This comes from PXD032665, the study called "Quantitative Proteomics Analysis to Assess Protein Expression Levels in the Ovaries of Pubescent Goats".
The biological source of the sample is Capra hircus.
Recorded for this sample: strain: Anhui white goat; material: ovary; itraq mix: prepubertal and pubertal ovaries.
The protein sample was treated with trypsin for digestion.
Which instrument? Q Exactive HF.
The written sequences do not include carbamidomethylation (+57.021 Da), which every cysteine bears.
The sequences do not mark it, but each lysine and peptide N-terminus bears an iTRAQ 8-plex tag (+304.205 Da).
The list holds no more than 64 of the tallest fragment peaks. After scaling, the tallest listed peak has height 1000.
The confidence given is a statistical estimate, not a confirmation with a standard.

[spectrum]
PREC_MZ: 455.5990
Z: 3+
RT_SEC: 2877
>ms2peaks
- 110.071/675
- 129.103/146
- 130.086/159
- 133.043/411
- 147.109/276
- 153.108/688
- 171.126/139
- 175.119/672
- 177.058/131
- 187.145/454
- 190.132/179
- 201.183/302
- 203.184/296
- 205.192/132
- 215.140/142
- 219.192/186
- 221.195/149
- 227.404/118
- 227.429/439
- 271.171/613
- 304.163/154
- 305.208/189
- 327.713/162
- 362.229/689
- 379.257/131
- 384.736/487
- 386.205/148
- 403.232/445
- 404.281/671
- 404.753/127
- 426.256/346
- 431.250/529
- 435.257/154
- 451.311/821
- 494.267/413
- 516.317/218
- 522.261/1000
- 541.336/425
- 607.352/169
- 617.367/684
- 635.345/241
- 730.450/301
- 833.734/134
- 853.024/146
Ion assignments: 133.043 -> immonium C(cam), 175.119 -> y1+, 304.163 -> y2+, 386.205 -> y3-NH3+, 403.232 -> y3+, 494.267 -> a2+, 516.317 -> y4+, 522.261 -> b2+, 607.352 -> a3+, 617.367 -> y5+, 635.345 -> b3+, 730.450 -> y6+
Candidates:
- GCILTLVER | very high, 99%
Modified residues: only the fixed ones | Elemental formula: C52[13C]7H105N16[15N]O17S | Theoretical neutral mass: 1363.7800 Da | Share of listed intensity explained: 32% | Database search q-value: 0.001